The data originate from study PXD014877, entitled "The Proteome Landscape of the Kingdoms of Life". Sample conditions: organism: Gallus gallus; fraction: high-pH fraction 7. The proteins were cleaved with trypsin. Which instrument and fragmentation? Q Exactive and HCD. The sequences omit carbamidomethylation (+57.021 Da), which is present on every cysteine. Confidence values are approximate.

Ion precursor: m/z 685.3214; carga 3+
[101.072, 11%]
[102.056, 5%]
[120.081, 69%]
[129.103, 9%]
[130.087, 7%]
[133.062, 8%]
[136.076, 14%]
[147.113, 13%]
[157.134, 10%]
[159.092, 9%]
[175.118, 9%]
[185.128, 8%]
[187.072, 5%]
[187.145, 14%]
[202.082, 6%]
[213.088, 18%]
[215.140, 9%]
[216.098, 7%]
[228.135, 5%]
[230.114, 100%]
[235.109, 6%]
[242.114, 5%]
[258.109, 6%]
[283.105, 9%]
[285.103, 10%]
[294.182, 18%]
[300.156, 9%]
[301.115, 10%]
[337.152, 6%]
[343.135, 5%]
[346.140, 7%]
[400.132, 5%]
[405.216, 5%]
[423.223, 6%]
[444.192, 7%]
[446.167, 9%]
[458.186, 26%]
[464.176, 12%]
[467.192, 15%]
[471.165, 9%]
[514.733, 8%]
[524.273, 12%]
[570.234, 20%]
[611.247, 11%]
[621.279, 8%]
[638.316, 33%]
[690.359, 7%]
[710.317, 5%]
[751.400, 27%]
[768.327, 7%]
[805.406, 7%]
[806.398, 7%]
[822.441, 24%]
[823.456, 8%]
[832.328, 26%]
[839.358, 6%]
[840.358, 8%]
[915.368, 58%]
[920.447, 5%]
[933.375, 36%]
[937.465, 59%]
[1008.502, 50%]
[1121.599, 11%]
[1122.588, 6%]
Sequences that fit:
  M[Oxidation]HDAVDFTLADAINTEFK 0.99
Modified residues: oxidation on M1 | Chemical formula: C90H136N22O31S | Backbone bonds with an ion: 16 of 17 | Protein's organism: Gallus gallus | Order not fixed by the main ion series: M1-H2
Peak identities:
[101.072, 11%] ?
[102.056, 5%] immonium E
[120.081, 69%] immonium F
[129.103, 9%] y1-H2O
[130.087, 7%] y1-NH3
[133.062, 8%] ?
[136.076, 14%] ?
[147.113, 13%] y1
[157.134, 10%] internal LA-CO
[159.092, 9%] ?
[175.118, 9%] ?
[185.128, 8%] internal LA
[187.072, 5%] internal DA
[187.145, 14%] internal TL-CO
[202.082, 6%] ?
[213.088, 18%] ?
[215.140, 9%] internal TL
[216.098, 7%] internal NT
[228.135, 5%] internal IN
[230.114, 100%] ?
[235.109, 6%] ?
[242.114, 5%] ?
[258.109, 6%] internal ADA
[283.105, 9%] ?
[285.103, 10%] b2
[294.182, 18%] y2
[300.156, 9%] internal LAD
[301.115, 10%] ?
[337.152, 6%] ?
[343.135, 5%] b6++
[346.140, 7%] ?
[400.132, 5%] b3
[405.216, 5%] y3-H2O
[423.223, 6%] y3
[444.192, 7%] ?
[446.167, 9%] ?
[458.186, 26%] b8-H2O++
[464.176, 12%] ?
[467.192, 15%] b8++
[471.165, 9%] b4
[514.733, 8%] b9-H2O++
[524.273, 12%] y4
[570.234, 20%] b5
[611.247, 11%] ?
[621.279, 8%] ?
[638.316, 33%] y5
[690.359, 7%] ?
[710.317, 5%] ?
[751.400, 27%] y6
[768.327, 7%] ?
[805.406, 7%] y7-NH3
[806.398, 7%] ?
[822.441, 24%] y7
[823.456, 8%] ?
[832.328, 26%] b7
[839.358, 6%] ?
[840.358, 8%] ?
[915.368, 58%] b8-H2O
[920.447, 5%] y8-NH3
[933.375, 36%] b8
[937.465, 59%] y8
[1008.502, 50%] y9
[1121.599, 11%] y10
[1122.588, 6%] ?